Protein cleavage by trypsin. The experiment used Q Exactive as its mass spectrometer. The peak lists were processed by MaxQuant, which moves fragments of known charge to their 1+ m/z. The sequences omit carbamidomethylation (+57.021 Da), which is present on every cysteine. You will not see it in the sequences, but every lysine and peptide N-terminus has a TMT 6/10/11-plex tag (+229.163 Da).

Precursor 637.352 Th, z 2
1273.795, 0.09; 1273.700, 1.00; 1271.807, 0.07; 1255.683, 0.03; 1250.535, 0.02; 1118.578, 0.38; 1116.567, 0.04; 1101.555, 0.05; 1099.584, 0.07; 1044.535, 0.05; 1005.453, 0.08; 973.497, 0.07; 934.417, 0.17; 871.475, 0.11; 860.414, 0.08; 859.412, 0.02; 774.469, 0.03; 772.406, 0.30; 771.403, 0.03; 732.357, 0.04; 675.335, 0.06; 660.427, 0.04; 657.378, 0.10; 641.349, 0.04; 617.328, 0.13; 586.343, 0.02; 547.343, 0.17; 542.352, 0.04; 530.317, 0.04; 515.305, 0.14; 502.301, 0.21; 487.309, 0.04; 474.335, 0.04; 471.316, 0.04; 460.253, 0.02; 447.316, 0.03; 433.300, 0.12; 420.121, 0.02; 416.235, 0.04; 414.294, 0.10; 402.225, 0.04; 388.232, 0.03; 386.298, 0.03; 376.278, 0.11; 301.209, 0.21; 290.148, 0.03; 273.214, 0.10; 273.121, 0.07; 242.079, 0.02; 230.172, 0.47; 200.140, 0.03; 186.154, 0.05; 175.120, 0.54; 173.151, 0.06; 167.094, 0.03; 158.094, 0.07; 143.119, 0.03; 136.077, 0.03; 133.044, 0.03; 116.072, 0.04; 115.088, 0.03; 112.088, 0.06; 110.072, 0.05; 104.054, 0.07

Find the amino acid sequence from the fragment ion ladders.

A neutral mass of 1272.689 Da follows from the precursor at m/z 637.352 with charge 2+.

y ladder, read from the C-terminal end, beginning with water plus a proton (19.018):
y1 175.120: +156.102 = R
y2 290.148: +115.028 = D
y4 502.301: +212.153 = tentatively L/I + V, order unknown
y5 617.328: +115.027 = D
y6 732.357: +115.029 = D
y 860.414: +128.057 = tentatively Q, or A + G, order unknown
y 973.497: +113.083 = L/I
Taking the last y ion from MH+ leaves 300.20 = A with the terminal +229.16

Series: b; read from: N-terminus; start: a proton (1.007):
b1 301.209: +300.202 = A with the terminal +229.16
b2 414.294: +113.085 = L/I
b3 471.316: +57.022 = G
b4 542.352: +71.036 = A
b5 657.378: +115.026 = D
b6 772.406: +115.028 = D
b7 871.475: +99.069 = V
b9 1099.584: +228.109 = tentatively D + L/I, or E + V, or M + P, order unknown
How far from the last b ion to MH+ minus water? 156.10 = R

From b 871.475, y 290.148 and the neutral mass: 113.08 = L/I

The peptide matched here is ALGADDVIDR; its mass is calculated as 1272.688 Da. The mass differences alone cannot distinguish L from I.

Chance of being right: 99%
Peak identities: 1273.700 -> precursor, 175.120 -> y1, 230.172 -> whole tag, 772.406 -> b6, 301.209 -> b1, 502.301 -> y4, 617.328 -> y5, 871.475 -> b7, 414.294 -> b2, 657.378 -> b5, 273.214 -> a1, 860.414 -> y8, 158.094 -> y1-17, 1099.584 -> b9, 273.121 -> y2-17, 973.497 -> y9, 112.088 -> imm. R-17, 471.316 -> b3, 542.352 -> b4, 732.357 -> y6, 386.298 -> a2, 290.148 -> y2